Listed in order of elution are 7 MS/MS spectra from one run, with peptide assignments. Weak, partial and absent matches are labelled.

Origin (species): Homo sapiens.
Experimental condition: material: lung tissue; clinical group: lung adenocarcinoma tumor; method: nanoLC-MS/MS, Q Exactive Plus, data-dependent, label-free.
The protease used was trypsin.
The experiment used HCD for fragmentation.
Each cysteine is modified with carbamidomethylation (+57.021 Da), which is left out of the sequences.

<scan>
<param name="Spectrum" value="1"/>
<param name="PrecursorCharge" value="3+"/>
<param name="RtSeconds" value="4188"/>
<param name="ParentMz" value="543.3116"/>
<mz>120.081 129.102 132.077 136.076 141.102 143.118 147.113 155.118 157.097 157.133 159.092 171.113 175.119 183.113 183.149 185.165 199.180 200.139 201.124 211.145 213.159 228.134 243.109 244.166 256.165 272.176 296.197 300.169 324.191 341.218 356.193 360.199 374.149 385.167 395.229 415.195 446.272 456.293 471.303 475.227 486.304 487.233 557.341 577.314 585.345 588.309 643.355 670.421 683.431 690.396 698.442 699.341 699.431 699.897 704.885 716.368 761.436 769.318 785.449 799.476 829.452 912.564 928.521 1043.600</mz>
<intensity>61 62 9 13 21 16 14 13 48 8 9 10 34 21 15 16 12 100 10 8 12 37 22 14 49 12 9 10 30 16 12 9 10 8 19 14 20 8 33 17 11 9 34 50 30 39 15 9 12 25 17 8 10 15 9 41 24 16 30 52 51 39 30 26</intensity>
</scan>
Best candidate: DLIN(+0.98)KMLTINPAKR
Probability correct: 90%
Lower-ranked matches: -
Explained intensity: 25%
Protein match: Calcium/calmodulin-dependent protein kinase type II subunit delta (CAMK2D, Q13557)
Location: 247-260
Measured neutral mass: 1626.913 Da
Fragment annotation: 175.119 is y1 | 471.303 is y4 | 585.345 is y5 | 698.442 is y6 | 799.476 is y7 | 912.564 is y8 | 716.368 is b6 | 829.452 is b7 | 1043.600 is b9 | 324.191 is b3-18 | 699.341 is b6-17 | 201.124 is a2

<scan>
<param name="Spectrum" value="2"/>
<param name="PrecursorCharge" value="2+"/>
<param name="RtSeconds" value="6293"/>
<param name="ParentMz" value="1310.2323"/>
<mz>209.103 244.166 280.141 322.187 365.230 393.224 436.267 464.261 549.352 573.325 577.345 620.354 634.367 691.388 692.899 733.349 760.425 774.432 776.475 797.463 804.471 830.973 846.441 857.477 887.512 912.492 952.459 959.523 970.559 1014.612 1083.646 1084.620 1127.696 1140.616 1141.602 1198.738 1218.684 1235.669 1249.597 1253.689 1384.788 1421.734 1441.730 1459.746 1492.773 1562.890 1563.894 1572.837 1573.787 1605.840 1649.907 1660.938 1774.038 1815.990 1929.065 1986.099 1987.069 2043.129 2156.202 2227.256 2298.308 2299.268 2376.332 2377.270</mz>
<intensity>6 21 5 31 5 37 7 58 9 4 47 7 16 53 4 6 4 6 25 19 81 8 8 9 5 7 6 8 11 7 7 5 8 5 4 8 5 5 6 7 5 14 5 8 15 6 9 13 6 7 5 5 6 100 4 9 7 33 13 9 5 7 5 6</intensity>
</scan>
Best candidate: ALHAAIGGIPLLAGEYIILCSEIPK
Probability correct: 99%
Lower-ranked matches: -
Explained intensity: 79%
Protein match: Napsin-A (NAPSA, O96009)
Location: 298-322
Measured neutral mass: 2618.450 Da
Fragment annotation: 244.166 is y2 | 573.325 is y5 | 733.349 is y6 | 846.441 is y7 | 959.523 is y8 | 1235.669 is y10 | 1421.734 is y12 | 1492.773 is y13 | 1605.840 is y14 | 1815.990 is y16 | 1929.065 is y17 | 1986.099 is y18 | 2043.129 is y19 | 2156.202 is y20 | 2227.256 is y21 | 322.187 is b3 | 393.224 is b4 | 464.261 is b5 | 577.345 is b6 | 634.367 is b7 | 691.388 is b8 | 804.471 is b9 | 1014.612 is b11 | 1127.696 is b12 | 1198.738 is b13 | 1384.788 is b15 | 692.899 is b15^2 | 774.432 is b16^2 | 1660.938 is b17 | 830.973 is b17^2 | 1774.038 is b18 | 887.512 is b18^2 | 365.230 is a4 | 436.267 is a5 | 549.352 is a6 | 776.475 is a9 | 209.103 is internal-HA | 280.141 is internal-HAA

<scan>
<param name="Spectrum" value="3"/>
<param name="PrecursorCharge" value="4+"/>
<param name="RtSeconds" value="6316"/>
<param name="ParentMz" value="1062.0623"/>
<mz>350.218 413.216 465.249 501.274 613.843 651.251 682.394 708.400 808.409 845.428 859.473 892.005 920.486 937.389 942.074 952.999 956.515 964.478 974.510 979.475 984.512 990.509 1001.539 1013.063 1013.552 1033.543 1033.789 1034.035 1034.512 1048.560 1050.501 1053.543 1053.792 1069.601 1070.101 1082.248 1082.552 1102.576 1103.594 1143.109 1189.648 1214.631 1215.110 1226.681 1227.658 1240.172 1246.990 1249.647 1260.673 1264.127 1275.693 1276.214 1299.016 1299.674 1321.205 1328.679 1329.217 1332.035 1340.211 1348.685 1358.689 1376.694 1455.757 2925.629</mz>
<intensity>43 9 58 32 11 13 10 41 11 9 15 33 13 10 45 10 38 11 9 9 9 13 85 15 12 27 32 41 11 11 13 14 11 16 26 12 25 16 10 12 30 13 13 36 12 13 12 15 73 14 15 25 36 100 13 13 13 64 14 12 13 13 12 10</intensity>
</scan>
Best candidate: LHVDPENFRLLGNVLVCVLAHHFGKEFTPPVQAAYQK selected as M+1
Probability correct: 90%
Lower-ranked matches: -
Explained intensity: 42%
Protein match: Hemoglobin subunit beta (HBB, P68871)
Location: 97-133
Measured neutral mass: 4244.220 Da (M+1 peak)
Fragment annotation: 1001.539 is y9 | 501.274 is y9^2 | 1102.576 is y10 | 1249.647 is y11 | 1214.631 is y21^2 | 1264.127 is y22^2 | 1455.757 is y26^2 | 1260.673 is y33^3 | 1299.016 is y34^3 | 974.510 is y34^4 | 1332.035 is y35^3 | 1033.543 is y36^4 | 350.218 is b3 | 465.249 is b4 | 859.473 is b15^2 | 984.512 is y9-17 | 1033.789 is y36^4+i | 1034.035 is y36^4+2i

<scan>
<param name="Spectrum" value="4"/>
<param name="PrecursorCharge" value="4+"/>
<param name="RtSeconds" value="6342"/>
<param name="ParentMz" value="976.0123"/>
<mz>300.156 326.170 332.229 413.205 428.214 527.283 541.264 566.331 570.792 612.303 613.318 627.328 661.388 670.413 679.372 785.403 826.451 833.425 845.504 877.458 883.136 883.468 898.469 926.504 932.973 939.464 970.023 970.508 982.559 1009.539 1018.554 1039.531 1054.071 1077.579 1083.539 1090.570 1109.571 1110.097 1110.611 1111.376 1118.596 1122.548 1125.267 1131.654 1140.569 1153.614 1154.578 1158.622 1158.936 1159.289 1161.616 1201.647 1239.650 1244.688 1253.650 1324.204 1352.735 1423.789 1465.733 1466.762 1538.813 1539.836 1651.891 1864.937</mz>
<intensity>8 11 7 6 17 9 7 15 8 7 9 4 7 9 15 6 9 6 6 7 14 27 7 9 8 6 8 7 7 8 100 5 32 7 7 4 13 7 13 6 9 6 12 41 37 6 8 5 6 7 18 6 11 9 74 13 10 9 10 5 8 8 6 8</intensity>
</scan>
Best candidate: VAEQVGIDRGDIPDLSQAPSSLLDALEQHLASLEGKK selected as M+1
Probability correct: 90%
Lower-ranked matches: -
Explained intensity: 74%
Protein match: Phosphatidylinositol-binding clathrin assembly protein (PICALM, Q13492)
Location: 253-289
Measured neutral mass: 3900.020 Da (M+1 peak)
Fragment annotation: 332.229 is y3 | 661.388 is y6 | 845.504 is y8 | 982.559 is y9 | 1110.611 is y10 | 1352.735 is y12 | 1423.789 is y13 | 1538.813 is y14 | 1651.891 is y15 | 826.451 is y15^2 | 926.504 is y17^2 | 970.023 is y18^2 | 1018.554 is y19^2 | 679.372 is y19^3 | 1054.071 is y20^2 | 1161.616 is y22^2 | 1324.204 is y25^2 | 883.136 is y25^3 | 1466.762 is y28^2 | 1125.267 is y32^3 | 300.156 is b3 | 428.214 is b4 | 527.283 is b5 | 1140.569 is b11 | 570.792 is b11^2 | 1253.650 is b12 | 627.328 is b12^2 | 1465.733 is b14 | 833.425 is b16^2 | 1864.937 is b18 | 932.973 is b18^2 | 1109.571 is b32^3 | 1009.539 is y19-18^2 | 1122.548 is b11-18 | 326.170 is internal-DIP | 413.205 is internal-PDLS | 541.264 is internal-PDLSQ | 612.303 is internal-PDLSQA | 613.318 is internal-PSSLLD | 883.468 is y25^3+i

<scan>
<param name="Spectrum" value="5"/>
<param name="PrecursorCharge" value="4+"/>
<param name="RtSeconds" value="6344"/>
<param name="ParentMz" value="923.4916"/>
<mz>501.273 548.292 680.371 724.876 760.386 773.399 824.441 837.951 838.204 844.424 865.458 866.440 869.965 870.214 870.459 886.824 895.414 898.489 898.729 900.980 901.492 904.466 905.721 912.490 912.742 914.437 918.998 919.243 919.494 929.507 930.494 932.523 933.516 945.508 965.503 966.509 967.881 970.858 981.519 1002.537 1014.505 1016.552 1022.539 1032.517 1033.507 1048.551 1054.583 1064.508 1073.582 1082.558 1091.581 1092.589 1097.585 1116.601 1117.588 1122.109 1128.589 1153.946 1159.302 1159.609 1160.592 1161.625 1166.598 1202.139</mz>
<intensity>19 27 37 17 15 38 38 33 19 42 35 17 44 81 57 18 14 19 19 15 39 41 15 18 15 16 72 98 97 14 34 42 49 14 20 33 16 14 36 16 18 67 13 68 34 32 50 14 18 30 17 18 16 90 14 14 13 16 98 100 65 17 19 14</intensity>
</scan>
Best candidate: TLEGELHDLRGQVAKLEAALGEAKKQLQDEMLR selected as M+1
Probability correct: 90%
Lower-ranked matches: -
Explained intensity: 46%
Protein match: Prelamin-A/C (LMNA, P02545)
Location: 157-189
Measured neutral mass: 3689.937 Da (M+1 peak)
Fragment annotation: 548.292 is y4 | 904.466 is y7 | 1032.517 is y8 | 1160.592 is y9 | 680.371 is y11^2 | 773.399 is y13^2 | 865.458 is y15^2 | 900.980 is y16^2 | 965.503 is y17^2 | 932.523 is y25^3 | 970.858 is y26^3 | 1159.302 is y31^3 | 895.414 is b8 | 724.876 is b13^2 | 760.386 is b14^2 | 824.441 is b15^2 | 945.508 is b17^2 | 1016.552 is b19^2 | 886.824 is b25^3 | 929.507 is b26^3 | 1014.505 is y8-18 | 1092.589 is b21-18^2 | 918.998 is precursor-17^4 | 919.243 is precursor-17^4+i | 919.494 is precursor-17^4+2i

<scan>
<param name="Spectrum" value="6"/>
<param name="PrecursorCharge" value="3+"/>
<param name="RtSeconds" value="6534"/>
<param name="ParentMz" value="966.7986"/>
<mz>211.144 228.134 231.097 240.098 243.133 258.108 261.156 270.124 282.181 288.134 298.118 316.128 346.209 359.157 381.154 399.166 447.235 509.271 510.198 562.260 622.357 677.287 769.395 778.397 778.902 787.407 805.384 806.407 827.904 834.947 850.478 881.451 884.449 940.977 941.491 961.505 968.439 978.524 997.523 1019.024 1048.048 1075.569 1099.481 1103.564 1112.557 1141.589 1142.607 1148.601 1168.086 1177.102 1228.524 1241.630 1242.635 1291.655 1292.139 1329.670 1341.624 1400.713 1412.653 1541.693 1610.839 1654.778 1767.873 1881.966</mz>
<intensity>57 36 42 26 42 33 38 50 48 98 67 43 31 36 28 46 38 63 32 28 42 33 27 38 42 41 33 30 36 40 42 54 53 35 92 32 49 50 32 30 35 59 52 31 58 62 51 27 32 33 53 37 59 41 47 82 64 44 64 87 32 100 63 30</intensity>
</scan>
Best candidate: EWTEQETLLLLEALEMYKDDWNK selected as M+1
Probability correct: 75%
Lower-ranked matches: EWTEQ(+0.98)ETLLLLEALEMYKDDWNK (prob. 15%)
Measured neutral mass: 2897.374 Da (M+1 peak)
Fragment annotation for the first candidate: 261.156 is y2 | 447.235 is y3 | 562.260 is y4 | 677.287 is y5 | 805.384 is y6 | 968.439 is y7 | 1099.481 is y8 | 1228.524 is y9 | 1341.624 is y10 | 1412.653 is y11 | 1541.693 is y12 | 1654.778 is y13 | 827.904 is y13^2 | 1767.873 is y14 | 884.449 is y14^2 | 940.977 is y15^2 | 997.523 is y16^2 | 1048.048 is y17^2 | 1112.557 is y18^2 | 1291.655 is y21^2 | 316.128 is b2 | 1103.564 is y18-18^2 | 1168.086 is y19-17^2 | 298.118 is b2-18 | 399.166 is b3-18 | 288.134 is a2 | 231.097 is internal-TE | 240.098 is internal-EQ-18 | 243.133 is internal-LE | 258.108 is internal-EQ | 359.157 is internal-TEQ

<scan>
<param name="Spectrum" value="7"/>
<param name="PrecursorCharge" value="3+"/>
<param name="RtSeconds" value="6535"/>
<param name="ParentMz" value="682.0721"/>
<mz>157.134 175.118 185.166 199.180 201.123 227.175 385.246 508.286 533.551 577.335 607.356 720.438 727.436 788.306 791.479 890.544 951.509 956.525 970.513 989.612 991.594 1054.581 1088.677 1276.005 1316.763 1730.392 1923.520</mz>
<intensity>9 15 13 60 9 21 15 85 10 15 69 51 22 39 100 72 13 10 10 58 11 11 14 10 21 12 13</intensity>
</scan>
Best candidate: ILSAITQPMVVVAIVGLYR selected as M+1
Probability correct: 90%
Lower-ranked matches: -
Explained intensity: 81%
Protein match: Guanylate-binding protein 1 (GBP1, P32455)
Location: 30-48
Measured neutral mass: 2043.194 Da (M+1 peak)
Fragment annotation: 175.118 is y1 | 508.286 is y4 | 607.356 is y5 | 720.438 is y6 | 791.479 is y7 | 890.544 is y8 | 989.612 is y9 | 1088.677 is y10 | 1316.763 is y12 | 577.335 is y16^3 | 227.175 is b2 | 385.246 is b4 | 727.436 is b7 | 1054.581 is b10 | 199.180 is a2 | 201.123 is internal-LS